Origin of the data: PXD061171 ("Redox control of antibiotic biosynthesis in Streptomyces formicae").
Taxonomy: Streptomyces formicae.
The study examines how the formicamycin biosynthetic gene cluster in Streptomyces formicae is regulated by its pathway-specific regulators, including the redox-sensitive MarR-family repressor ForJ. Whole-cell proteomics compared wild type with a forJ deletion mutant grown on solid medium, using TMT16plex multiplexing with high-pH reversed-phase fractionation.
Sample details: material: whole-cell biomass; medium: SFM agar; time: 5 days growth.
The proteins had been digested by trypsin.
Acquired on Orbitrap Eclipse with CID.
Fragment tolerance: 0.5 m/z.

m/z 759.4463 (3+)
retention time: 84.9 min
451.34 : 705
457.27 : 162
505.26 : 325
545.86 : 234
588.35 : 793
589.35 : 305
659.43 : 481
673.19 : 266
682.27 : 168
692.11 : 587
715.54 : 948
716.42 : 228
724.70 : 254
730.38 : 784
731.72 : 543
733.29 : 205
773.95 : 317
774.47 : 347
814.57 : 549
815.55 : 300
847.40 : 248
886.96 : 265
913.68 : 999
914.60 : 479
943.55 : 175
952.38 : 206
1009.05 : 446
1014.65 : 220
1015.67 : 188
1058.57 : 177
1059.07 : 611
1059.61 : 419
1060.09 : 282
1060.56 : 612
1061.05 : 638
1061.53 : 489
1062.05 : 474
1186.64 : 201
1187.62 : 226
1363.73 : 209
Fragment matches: y1 +K[+304.2071] = 451.34, y2 +H = 588.35, y3 +A = 659.43, y4 +A = 730.38, y6 +NV = 943.55, y7^2 +F = 545.86, y10 +TGD = 1363.73, y10^2 = 682.27, y11^2 +V = 731.72, y14^2 +PLV = 886.96, b2 +[+304.2071]-SL = 505.26, b4 +PL = 715.54, b5 +V = 814.57, b7 +VT = 1014.65, b9 +GD = 1186.64, b11^2 +FN = 724.70, b12^2 +V = 773.95, y8-H2O = 1187.62, b6 or b15^2 = 913.68, y2+i = 589.35, b4+i = 716.42, b5+i = 815.55
What it could be:
* [+304.2071]-SLPLVVTGDFNVAAHK[+304.2071], 0.99
Modified residues: a TMTpro tag on the N-terminus and a TMTpro tag on K16 | Formula: C92[13C]14H172N22[15N]4O28 | Theoretical neutral mass: 2275.3185 Da | Precursor error: -0.6 ppm | Share of listed intensity explained: 57% | Cleavages seen: 12 of 15 | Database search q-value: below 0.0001 | Neutral mass: 2275.317 Da